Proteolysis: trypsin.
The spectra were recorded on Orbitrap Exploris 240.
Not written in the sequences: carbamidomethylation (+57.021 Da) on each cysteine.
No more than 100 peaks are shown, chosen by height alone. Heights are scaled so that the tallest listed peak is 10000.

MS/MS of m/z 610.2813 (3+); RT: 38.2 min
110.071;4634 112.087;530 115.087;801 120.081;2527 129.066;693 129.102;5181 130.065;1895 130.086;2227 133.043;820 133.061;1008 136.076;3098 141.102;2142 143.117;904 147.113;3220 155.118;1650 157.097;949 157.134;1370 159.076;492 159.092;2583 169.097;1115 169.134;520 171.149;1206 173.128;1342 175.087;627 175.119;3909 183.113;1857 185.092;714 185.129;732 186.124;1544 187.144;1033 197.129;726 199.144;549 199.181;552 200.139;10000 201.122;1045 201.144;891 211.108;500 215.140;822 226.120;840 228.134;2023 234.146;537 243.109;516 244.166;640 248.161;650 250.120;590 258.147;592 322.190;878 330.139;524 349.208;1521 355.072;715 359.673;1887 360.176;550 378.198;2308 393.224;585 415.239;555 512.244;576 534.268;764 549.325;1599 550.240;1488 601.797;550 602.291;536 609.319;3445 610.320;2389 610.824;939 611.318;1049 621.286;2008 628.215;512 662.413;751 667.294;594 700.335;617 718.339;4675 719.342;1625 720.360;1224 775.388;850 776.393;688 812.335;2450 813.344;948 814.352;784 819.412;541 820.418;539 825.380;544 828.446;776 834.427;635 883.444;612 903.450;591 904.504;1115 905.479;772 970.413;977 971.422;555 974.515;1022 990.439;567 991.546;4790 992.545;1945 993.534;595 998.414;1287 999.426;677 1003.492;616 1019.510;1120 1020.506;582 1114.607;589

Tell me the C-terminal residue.
It is lysine (K).

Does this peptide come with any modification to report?
Yes, report deamidation on N14.

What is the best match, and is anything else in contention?
LAHACGSDWIPAGN[+0.9840]SGSK - firm

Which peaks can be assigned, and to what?
y1 +K 147.113; y2 +S 234.146; y4 +SG 378.198; y6 +GN[+0.9840] 550.240; y7 +A 621.286; y8 +P 718.339; y8++ 359.673; b2 +LA 185.129; b3 +H 322.190; b4 +A 393.224; b8 812.335; b9 +W 998.414; y1-H2O 129.102; y1-NH3 130.086; y8-H2O 700.335; a2 157.134; internal PAG 226.120; imm(H) 110.071; imm(C(cam)) 133.043; imm(W) 159.092; y8++ isotope 360.176; y8 isotope 719.342; b8 isotope 813.344; b8 2nd isotope 814.352; b9 isotope 999.426

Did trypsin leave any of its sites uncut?
The peptide contains none.

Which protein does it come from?
Neurochondrin (NCDN, G1T4X0), residues 288 to 305.

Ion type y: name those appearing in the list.
y1, y2, y4, y6, y7 and y8.